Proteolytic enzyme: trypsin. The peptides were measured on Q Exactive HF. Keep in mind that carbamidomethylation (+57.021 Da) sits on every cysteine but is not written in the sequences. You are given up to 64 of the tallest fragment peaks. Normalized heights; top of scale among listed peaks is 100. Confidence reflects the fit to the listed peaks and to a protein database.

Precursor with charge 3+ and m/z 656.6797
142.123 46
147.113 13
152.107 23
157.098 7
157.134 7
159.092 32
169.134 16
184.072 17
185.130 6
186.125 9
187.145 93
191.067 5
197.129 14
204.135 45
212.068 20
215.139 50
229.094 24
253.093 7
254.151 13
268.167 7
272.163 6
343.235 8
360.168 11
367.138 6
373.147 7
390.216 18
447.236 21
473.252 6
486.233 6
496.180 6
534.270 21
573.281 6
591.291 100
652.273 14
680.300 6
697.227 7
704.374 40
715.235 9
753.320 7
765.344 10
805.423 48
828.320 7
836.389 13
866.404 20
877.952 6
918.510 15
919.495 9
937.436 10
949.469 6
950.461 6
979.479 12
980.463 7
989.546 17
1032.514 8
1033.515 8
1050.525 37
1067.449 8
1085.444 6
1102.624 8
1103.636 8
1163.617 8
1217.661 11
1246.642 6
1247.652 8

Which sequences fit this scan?
LTGVENHDIALTLGSGWGK 99%

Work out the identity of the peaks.
- 147.113: y1
- 157.098: int. GV
- 157.134: int. IA-CO
- 159.092: W immonium
- 185.130: int. IA
- 186.125: y2-H2O
- 187.145: a2
- 197.129: b2-H2O
- 204.135: y2
- 215.139: b2
- 253.093: int. HD
- 254.151: b3-H2O
- 272.163: b3
- 367.138: int. NHD
- 390.216: y3
- 447.236: y4
- 496.180: int. ENHD
- 534.270: y5
- 573.281: y6-H2O
- 591.291: y6
- 704.374: y7
- 805.423: y8
- 866.404: b8
- 918.510: y9
- 979.479: b9
- 989.546: y10
- 1032.514: b10-H2O
- 1033.515: b10-H2O iso1
- 1050.525: b10
- 1102.624: y11
- 1103.636: y11 iso1
- 1163.617: b11
- 1217.661: y12
- 1246.642: b12-H2O
- 1247.652: b12-H2O iso1

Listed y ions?
y1, y2, y3, y4, y5, y6, y7, y8, y9, y10, y11 and y12.

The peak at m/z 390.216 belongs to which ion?
m/z 390.216 is y3: the last 3 residues (WGK), charge 1+.